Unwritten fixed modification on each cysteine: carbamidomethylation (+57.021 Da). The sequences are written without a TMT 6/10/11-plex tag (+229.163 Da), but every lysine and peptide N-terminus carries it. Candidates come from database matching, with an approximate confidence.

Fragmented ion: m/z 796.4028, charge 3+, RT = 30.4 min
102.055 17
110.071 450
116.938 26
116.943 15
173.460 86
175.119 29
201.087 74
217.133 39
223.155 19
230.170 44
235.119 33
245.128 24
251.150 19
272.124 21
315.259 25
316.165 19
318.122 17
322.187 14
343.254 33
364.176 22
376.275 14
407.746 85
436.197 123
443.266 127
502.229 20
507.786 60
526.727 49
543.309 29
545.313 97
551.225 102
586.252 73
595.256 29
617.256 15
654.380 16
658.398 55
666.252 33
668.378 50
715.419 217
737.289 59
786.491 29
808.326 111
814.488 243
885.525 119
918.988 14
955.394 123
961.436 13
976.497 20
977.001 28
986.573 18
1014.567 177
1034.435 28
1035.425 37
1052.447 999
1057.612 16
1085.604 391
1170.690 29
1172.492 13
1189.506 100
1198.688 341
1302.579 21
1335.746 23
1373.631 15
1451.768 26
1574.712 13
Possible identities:
1. ISDLGVAEALHPFAADDTCR | firm, 99%
Mods: only the fixed ones
Chemical formula: C100[13C]4H164N27[15N]O34S
Monoisotopic mass: 2386.1790 Da
Backbone bonds with an ion: 17 of 19
Precursor neutral mass: 2386.187 Da
Stretches of unproven order: S2-D3, T18-C19
Ions assigned:
102.055 17 immonium E
110.071 450 immonium H
116.938 26 ?
116.943 15 ?
173.460 86 ?
175.119 29 y1
201.087 74 internal AE
217.133 39 internal PF-CO
223.155 19 internal LH-CO
230.170 44 tag ion
235.119 33 internal HP
245.128 24 internal PF
251.150 19 internal LH
272.124 21 internal AEA
315.259 25 a1
316.165 19 internal PFA
318.122 17 y2-NH3
322.187 14 internal ALH
343.254 33 b1
364.176 22 ?
376.275 14 ?
407.746 85 ?
436.197 123 y3
443.266 127 ?
502.229 20 internal PFAAD
507.786 60 ?
526.727 49 y9++
543.309 29 ?
545.313 97 b3
551.225 102 y4
586.252 73 y10-H2O++
595.256 29 y10++
617.256 15 internal PFAADD
654.380 16 ?
658.398 55 b4
666.252 33 y5
668.378 50 b11++
715.419 217 b5
737.289 59 y6
786.491 29 a6
808.326 111 y7
814.488 243 b6
885.525 119 b7
918.988 14 b16++
955.394 123 y8
961.436 13 ?
976.497 20 b17++
977.001 28 b17++ 13C
986.573 18 a8
1014.567 177 b8
1034.435 28 y9-H2O
1035.425 37 y9-NH3
1052.447 999 y9
1057.612 16 a9
1085.604 391 b9
1170.690 29 a10
1172.492 13 ?
1189.506 100 y10
1198.688 341 b10
1302.579 21 y11
1335.746 23 b11
1373.631 15 y12
1451.768 26 ?
1574.712 13 ?

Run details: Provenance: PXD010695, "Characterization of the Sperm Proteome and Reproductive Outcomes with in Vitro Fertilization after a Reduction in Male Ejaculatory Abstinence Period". The sample material stems from Homo sapiens. The sample: material: sperm from semen; clinical group: normal. The peptides result from digestion with trypsin. Which instrument and fragmentation? Orbitrap Fusion and HCD.